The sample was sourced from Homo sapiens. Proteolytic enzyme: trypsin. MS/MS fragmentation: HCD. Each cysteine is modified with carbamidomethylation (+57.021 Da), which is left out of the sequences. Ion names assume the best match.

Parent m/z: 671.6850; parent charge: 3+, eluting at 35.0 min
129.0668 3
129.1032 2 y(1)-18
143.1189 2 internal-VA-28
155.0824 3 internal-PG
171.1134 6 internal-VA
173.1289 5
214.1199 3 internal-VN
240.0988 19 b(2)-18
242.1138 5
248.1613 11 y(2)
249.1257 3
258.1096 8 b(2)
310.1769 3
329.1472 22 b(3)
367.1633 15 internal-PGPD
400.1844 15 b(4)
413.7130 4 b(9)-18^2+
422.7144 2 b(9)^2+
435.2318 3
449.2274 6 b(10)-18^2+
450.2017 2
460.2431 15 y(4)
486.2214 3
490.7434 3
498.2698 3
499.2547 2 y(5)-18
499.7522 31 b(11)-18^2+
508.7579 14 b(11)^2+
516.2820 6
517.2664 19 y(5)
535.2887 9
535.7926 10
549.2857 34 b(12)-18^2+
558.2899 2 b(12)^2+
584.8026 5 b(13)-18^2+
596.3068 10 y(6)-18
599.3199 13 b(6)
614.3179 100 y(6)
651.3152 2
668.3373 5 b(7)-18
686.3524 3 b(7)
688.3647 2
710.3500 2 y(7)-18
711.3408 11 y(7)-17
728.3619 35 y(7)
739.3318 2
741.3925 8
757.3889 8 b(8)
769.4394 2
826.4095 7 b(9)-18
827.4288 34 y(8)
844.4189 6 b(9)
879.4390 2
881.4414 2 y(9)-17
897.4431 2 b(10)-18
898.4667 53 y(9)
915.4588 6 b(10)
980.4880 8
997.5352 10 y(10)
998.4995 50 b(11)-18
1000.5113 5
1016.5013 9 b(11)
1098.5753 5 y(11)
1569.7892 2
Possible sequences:
1. (ac)-SQAAKASASATVAVNPGPDTK (confidence 0.99)
Chemical formula: C84H141N25O32
Theoretical neutral mass: 2012.0174 Da
Mass error: +7.8 ppm
Bond coverage: 16 of 20
Protein's organism: Homo sapiens
Neutral mass: 2012.033 Da